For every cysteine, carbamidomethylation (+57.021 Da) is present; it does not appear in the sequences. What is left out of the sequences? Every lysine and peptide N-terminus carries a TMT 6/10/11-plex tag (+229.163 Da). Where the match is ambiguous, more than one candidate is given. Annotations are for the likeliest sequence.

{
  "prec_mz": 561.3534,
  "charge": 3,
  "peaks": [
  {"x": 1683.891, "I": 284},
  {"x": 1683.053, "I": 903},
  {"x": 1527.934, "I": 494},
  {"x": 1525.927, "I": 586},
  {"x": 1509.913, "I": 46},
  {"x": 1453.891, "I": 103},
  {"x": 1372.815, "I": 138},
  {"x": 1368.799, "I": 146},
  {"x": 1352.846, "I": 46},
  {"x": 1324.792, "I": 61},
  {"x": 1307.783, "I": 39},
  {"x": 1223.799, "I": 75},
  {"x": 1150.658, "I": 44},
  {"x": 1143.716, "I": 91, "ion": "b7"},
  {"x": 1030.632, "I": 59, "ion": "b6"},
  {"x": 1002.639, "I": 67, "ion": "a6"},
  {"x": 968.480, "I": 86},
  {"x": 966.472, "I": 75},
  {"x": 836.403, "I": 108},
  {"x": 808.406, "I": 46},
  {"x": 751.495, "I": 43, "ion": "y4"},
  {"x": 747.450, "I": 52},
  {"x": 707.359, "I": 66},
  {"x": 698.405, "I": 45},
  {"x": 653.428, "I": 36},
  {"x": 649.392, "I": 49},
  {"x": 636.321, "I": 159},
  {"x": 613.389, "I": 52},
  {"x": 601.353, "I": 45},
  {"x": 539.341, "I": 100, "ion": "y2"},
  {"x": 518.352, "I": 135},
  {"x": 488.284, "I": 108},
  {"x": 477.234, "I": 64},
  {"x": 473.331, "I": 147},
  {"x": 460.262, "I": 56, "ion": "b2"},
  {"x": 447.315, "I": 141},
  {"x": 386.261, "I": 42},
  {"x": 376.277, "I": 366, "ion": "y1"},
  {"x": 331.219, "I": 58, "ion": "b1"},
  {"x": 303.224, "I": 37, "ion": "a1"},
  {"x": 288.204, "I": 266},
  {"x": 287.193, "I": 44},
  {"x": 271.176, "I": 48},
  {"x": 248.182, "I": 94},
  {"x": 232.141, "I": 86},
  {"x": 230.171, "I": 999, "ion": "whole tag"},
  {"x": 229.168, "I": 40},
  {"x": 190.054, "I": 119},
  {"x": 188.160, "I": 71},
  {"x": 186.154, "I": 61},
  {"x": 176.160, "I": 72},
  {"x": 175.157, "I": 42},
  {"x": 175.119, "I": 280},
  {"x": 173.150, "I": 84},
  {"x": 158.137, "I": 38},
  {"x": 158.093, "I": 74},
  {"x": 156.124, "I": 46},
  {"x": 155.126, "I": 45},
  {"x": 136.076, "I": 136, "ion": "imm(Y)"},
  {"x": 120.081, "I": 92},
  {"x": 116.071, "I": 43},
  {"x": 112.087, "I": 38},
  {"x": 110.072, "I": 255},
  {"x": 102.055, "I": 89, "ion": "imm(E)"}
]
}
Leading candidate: TEGGKVLYK
Confidence: 0.90
PTMs: only the fixed ones | Molecular formula: C69[13C]12H135N14[15N]3O20 | Theoretical neutral mass: 1681.0383 Da | Cleavages seen: 6 of 8 | Protein: M-phase phosphoprotein 8 (MPHOSPH8, Q99549) | Species: Homo sapiens | Residues the ladder does not order: G3-K5

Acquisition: organism=Homo sapiens. Human iPSC-derived alveolar epithelial type 2 cells (iAEC2s) engineered with a doxycycline-inducible oncogenic KRAS G12D cassette were used to model the earliest events of lung adenocarcinoma initiation. Dox-exposed and vehicle-exposed cells were compared by TMT-labelled deep proteomics and phosphoproteomics; all eight samples were pooled in one TMT set, so every run holds both conditions. Conditions of this sample: strain: iPSC line with NKX2-1 GFP and SFTPC tdTomato reporters; material: iPSC-derived alveolar epithelial type 2 cells; genotype: doxycycline-inducible KRAS G12D in AAVS1; extract: whole proteome; tmt mix: doxycycline vs vehicle. Enzymatic digestion was performed using trypsin. Source instrument: Q Exactive HF-X. The software merged each recognised isotope cluster into one peak at charge 1.